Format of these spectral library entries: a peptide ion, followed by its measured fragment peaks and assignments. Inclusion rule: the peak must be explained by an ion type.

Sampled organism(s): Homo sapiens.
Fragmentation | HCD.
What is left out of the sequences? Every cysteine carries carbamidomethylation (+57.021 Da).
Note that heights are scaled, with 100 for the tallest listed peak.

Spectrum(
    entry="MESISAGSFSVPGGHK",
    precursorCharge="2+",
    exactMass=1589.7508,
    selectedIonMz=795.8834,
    peaks={
    110.072: (5, "immonium H"),
    120.081: (21, "immonium F"),
    129.103: (17, "y(1)-H2O"),
    130.087: (7, "y(1)-NH3"),
    147.113: (8, "y(1)"),
    173.128: (13, "internal SI-CO"),
    201.123: (6, "internal SI"),
    216.098: (14, "internal SAG"),
    233.096: (6, "a(2)"),
    261.091: (24, "b(2)"),
    320.126: (7, "a(3)"),
    329.183: (4, "internal ISAG"),
    330.113: (24, "b(3)-H2O"),
    348.123: (25, "b(3)"),
    349.163: (5, "internal PGGH"),
    495.269: (100, "y(5)"),
    681.372: (8, "y(7)"),
    828.432: (16, "y(8)"),
    972.494: (42, "y(10)"),
    1043.529: (19, "y(11)"),
    1130.560: (46, "y(12)")
}
)
How sure: 99%

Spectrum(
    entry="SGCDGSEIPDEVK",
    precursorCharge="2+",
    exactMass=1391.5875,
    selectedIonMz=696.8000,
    peaks={
    102.055: (3, "immonium E"),
    117.066: (3, "a(2)"),
    129.102: (8, "y(1)-H2O"),
    130.086: (7, "y(1)-NH3"),
    133.043: (41, "immonium C(cam)"),
    145.061: (10, "b(2)"),
    147.113: (16, "y(1)"),
    213.087: (5, "internal PD"),
    217.081: (3, "internal SE"),
    218.059: (4, "internal GC"),
    246.181: (11, "y(2)"),
    276.065: (12, "internal CD"),
    277.096: (6, "a(3)"),
    305.091: (19, "b(3)"),
    333.085: (8, "internal GCD"),
    342.130: (12, "internal PDE"),
    357.212: (4, "y(3)-H2O"),
    375.224: (8, "y(3)"),
    389.128: (3, "internal DGSE"),
    402.108: (2, "b(4)-H2O"),
    420.118: (12, "b(4)"),
    441.198: (9, "internal PDEV"),
    459.128: (3, "b(5)-H2O"),
    477.138: (3, "b(5)"),
    490.252: (4, "y(4)"),
    569.291: (3, "y(5)-H2O"),
    587.303: (100, "y(5)"),
    615.766: (4, "y(11)-H2O²⁺"),
    675.202: (7, "b(7)-H2O"),
    693.219: (6, "b(7)"),
    700.388: (17, "y(6)"),
    788.287: (3, "b(8)-H2O"),
    806.298: (4, "b(8)"),
    811.419: (3, "y(7)-H2O"),
    829.434: (11, "y(7)"),
    916.462: (12, "y(8)"),
    973.483: (29, "y(9)"),
    1088.512: (25, "y(10)")
}
)
How sure: 99%

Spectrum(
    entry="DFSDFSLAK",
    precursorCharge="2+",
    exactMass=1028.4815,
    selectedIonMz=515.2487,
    peaks={
    120.081: (46, "immonium F"),
    129.103: (17, "y(1)-H2O"),
    130.087: (4, "y(1)-NH3"),
    147.113: (14, "y(1)"),
    200.139: (2, "y(2)-H2O"),
    201.124: (14, "y(2)-NH3"),
    218.150: (5, "y(2)"),
    235.108: (100, "a(2)"),
    263.103: (11, "b(2)"),
    331.236: (4, "y(3)"),
    350.134: (3, "b(3)"),
    418.268: (5, "y(4)"),
    437.168: (3, "internal SDFS"),
    565.337: (13, "y(5)"),
    680.367: (13, "y(6)"),
    767.394: (60, "y(7)")
}
)
How sure: 99%

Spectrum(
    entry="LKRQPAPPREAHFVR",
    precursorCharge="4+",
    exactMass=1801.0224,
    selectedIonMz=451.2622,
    peaks={
    101.071: (13, "immonium Q"),
    102.055: (15, "immonium E"),
    110.071: (37, "immonium H"),
    120.080: (32, "immonium F"),
    157.108: (4, "y(1)-H2O"),
    158.091: (4, "y(1)-NH3"),
    175.118: (28, "y(1)"),
    274.186: (4, "y(2)"),
    347.718: (11, "b(6)²⁺"),
    421.253: (11, "y(3)"),
    506.274: (21, "y(8)²⁺"),
    520.952: (6, "y(13)³⁺"),
    546.285: (14, "y(9)-NH3²⁺"),
    554.801: (100, "y(9)²⁺"),
    558.311: (6, "y(4)"),
    563.648: (24, "y(14)³⁺"),
    590.318: (10, "y(10)²⁺")
}
)
How sure: 99%